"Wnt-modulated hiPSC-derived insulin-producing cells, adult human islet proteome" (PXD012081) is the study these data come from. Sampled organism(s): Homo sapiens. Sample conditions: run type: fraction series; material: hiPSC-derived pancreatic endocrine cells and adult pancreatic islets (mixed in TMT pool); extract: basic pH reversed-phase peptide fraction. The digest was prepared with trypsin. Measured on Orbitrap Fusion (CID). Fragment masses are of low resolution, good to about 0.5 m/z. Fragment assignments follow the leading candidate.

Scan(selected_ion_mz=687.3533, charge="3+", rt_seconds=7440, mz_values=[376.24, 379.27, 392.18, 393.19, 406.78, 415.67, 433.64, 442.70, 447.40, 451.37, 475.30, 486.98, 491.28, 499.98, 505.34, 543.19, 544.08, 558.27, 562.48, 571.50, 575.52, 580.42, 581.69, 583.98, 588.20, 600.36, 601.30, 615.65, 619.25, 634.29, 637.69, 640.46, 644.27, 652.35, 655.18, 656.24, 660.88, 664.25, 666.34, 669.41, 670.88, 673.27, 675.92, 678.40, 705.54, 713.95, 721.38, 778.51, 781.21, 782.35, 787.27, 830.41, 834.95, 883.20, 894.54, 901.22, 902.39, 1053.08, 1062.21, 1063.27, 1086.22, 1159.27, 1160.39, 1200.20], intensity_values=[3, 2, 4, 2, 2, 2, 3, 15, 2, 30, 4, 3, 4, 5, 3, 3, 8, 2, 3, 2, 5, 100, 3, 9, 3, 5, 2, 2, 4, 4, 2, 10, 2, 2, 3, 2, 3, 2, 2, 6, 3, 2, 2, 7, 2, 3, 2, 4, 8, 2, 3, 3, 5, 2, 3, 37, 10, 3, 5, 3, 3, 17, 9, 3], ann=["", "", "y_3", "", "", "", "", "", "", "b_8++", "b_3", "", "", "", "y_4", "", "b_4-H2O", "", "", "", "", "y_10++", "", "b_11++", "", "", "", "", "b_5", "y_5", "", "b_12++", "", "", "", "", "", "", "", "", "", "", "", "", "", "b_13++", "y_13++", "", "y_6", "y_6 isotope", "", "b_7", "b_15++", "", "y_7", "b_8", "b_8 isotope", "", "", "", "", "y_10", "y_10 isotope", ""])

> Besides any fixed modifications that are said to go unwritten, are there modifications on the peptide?
Affirmative: a TMT 6/10/11-plex tag on the N-terminus and carbamidomethylation on C16.

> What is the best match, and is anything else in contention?
[TMT6plex]-SSASGPNAPPALFELC[Carbamidomethyl]GR
Confidence: almost certain

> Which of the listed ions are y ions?
y3, y4, y5, y6, y7, y10 and y13.

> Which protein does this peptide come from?
Leucine-rich repeat-containing protein 41 (LRRC41, Q15345), residues 35 to 52.

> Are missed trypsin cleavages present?
None.

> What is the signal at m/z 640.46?
The ion b_12++ gives the peak at m/z 640.46; it corresponds to the first 12 residues (SSASGPNAPPAL), charge 2+.